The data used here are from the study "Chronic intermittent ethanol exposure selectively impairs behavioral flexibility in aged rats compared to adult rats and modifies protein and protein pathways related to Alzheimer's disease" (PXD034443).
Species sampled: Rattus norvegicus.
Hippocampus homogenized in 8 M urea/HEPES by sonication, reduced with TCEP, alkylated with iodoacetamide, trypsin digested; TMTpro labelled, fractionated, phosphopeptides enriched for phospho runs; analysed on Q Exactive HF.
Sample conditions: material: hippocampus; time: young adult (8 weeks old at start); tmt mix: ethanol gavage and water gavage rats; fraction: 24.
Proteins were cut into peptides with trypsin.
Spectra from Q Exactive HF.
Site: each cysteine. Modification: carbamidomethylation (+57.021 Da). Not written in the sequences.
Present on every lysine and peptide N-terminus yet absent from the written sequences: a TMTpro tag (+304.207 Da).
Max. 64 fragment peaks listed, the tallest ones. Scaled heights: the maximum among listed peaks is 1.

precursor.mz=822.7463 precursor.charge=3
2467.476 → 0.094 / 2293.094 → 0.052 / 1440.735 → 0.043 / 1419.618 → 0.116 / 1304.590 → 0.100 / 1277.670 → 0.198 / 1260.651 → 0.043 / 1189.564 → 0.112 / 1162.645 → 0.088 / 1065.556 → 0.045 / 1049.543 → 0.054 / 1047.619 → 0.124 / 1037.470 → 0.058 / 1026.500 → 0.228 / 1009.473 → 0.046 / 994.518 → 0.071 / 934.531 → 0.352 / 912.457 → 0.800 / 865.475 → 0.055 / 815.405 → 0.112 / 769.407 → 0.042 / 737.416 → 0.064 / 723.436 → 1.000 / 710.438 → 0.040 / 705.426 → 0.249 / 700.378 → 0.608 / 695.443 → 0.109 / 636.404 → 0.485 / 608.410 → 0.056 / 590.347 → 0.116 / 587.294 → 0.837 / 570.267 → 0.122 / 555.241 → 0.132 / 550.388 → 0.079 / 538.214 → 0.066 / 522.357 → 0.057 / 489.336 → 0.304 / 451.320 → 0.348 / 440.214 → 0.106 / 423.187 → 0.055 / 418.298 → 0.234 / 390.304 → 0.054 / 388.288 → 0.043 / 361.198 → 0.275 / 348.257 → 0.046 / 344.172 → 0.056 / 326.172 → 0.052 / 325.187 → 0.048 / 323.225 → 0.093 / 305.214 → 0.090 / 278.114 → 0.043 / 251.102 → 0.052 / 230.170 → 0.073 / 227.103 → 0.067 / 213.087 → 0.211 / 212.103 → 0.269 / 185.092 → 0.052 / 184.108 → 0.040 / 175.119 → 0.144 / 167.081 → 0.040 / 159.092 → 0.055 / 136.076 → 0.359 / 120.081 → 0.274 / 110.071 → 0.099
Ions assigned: immonium F at 120.081; immonium Y at 136.076; immonium W at 159.092; internal SP-H2O at 167.081; y1 at 175.119; internal PN-CO at 184.108; internal SP at 185.092; internal PN at 212.103; internal PD at 213.087; internal PE at 227.103; internal YN at 278.114; cleaved tag at 305.214; internal PNL at 325.187; internal PDI at 326.172; y2-NH3 at 344.172; y2 at 361.198; a1 at 390.304; b1 at 418.298; internal PNLD at 440.214; b2 at 489.336; internal PNLDD at 555.241; y4-NH3 at 570.267; y4 at 587.294; a3 at 608.410; b3 at 636.404; a4 at 695.443; y5 at 700.378; b4-H2O at 705.426; b4 at 723.436; y6 at 815.405; y7 at 912.457; b6 at 934.531; y8-NH3 at 1009.473; y8 at 1026.500; b7 at 1047.619; b8 at 1162.645; y9 at 1189.564; b9-NH3 at 1260.651; b9 at 1277.670; y10 at 1304.590; y11 at 1419.618; b10 at 1440.735
Proposed peptide: LAFSPNLDDYNPDIPEWR 99%
Modifications: only the fixed ones
Chemical formula: C107[13C]7H165N25[15N]2O34
Precursor mass error: -0.7 ppm
Matched intensity: 84%
Bond coverage: 15 of 17
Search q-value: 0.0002
Protein: Sortilin-related VPS10 domain containing receptor 1 (Sorcs1, A0A8I6AEA1)
Observed mass: 2465.217 Da
Order not fixed by the main ion series: P5-N6, P15-E16